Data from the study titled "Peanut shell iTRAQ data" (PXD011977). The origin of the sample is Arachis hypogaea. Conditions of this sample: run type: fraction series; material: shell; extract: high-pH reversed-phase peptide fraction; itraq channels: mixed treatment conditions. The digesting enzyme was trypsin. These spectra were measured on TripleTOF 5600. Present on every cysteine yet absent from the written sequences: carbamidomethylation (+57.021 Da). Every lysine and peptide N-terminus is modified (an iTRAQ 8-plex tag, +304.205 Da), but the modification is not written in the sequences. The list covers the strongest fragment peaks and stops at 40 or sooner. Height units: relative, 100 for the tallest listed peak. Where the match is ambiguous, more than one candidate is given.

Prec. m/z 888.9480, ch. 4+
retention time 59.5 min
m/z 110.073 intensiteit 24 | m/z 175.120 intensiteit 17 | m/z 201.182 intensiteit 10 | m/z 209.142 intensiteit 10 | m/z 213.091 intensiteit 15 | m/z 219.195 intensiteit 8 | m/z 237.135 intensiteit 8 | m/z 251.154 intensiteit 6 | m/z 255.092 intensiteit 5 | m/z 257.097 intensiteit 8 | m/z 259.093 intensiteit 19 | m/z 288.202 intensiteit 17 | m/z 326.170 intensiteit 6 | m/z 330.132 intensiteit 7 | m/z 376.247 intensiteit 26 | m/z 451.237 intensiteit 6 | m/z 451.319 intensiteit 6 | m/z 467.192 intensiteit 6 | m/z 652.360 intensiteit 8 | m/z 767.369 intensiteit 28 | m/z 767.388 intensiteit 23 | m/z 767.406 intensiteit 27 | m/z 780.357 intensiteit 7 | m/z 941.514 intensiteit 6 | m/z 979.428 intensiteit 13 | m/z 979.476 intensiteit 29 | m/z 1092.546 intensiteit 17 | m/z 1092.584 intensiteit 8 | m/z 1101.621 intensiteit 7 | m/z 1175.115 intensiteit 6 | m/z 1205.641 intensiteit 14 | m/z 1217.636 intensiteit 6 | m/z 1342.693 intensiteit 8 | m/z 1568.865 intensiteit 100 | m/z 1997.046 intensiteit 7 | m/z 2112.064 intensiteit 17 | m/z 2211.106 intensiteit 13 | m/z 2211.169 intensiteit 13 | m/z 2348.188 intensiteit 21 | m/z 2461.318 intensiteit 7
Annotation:
- y1, 175.120
- y2, 288.202
- y9, 1101.621
- y13, 1568.865
- y16++, 941.514
- y17, 1997.046
- y18, 2112.064
- y19, 2211.169
- y20, 2348.188
- y21, 2461.318
- b1, 376.247
- b3, 652.360
- b4, 767.388
- b6, 979.476
- b7, 1092.546
- b8, 1205.641
- b9, 1342.693
- b19-H2O++, 1217.636
- internal HV-CO, 209.142
- internal DP, 213.091
- internal HV, 237.135
- internal IH, 251.154
- internal EE, 259.093
- internal PDI, 326.170
- internal VDD, 330.132
- internal HVDD, 467.192
- imm(H), 110.073
Rank 1: AFEDPDIIHVDDVVDPVRDLEVITEELR
Probability correct: 99%
Monoisotopic mass: 3551.8302 Da
Precursor error: -18.9 ppm
Share of listed intensity explained: 75%
Backbone bonds with an ion: 14 of 27
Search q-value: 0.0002
From protein: Obg-like ATPase 1 (Ahy_B04g069871, A0A444ZDX5)
Protein positions: 128-155
Precursor neutral mass: 3551.763 Da
Residues the ladder does not order: F2-E3, P5-D6, V13-D15, P16-D19, L20-E26